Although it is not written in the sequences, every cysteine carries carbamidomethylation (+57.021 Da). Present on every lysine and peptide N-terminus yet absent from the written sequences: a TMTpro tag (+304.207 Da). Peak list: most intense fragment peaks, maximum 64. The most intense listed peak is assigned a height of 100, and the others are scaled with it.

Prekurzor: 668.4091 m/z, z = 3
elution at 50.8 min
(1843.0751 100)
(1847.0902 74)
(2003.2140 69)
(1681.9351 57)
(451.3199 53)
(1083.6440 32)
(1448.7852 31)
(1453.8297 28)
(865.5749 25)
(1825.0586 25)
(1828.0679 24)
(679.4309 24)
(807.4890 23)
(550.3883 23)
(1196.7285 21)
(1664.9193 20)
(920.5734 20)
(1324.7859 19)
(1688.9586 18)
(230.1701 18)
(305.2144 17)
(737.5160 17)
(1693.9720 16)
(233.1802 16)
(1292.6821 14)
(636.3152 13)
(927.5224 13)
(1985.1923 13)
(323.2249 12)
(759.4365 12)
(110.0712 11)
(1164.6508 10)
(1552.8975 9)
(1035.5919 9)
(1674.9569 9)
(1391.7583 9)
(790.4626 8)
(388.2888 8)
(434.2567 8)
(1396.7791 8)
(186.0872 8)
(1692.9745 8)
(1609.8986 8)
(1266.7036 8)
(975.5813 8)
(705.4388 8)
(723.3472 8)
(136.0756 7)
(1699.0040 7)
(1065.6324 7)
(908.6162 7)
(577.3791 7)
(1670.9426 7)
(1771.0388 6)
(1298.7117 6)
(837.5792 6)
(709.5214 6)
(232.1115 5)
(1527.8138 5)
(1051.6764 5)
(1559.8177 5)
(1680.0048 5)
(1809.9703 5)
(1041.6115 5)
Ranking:
  KQW(+31.99)LQEVK (0.90)
Modifications: dioxidation on W3; Error: +1.1 ppm; Matched intensity: 38%; Cleavages seen: 7 of 7; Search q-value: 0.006; Observed mass: 2002.205 Da
Explained peaks: 305.2144 is tag ion, 451.3199 is y1, 550.3883 is y2, 679.4309 is y3, 709.5214 is a1, 737.5160 is b1, 790.4626 is y4-NH3, 807.4890 is y4, 837.5792 is a2, 865.5749 is b2, 920.5734 is y5, 1065.6324 is b3-H2O, 1083.6440 is b3, 1196.7285 is b4, 1266.7036 is y7, 1324.7859 is b5, 1453.8297 is b6, 1552.8975 is b7, 2003.2140 is precursor

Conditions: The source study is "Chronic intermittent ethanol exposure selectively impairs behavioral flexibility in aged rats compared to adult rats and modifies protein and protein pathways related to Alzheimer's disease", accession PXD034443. Source species: Rattus norvegicus. Sample details: material: hippocampus; time: young adult (8 weeks old at start); tmt mix: ethanol gavage and water gavage rats; fraction: 14. Cleaved with trypsin. Which instrument? Q Exactive HF.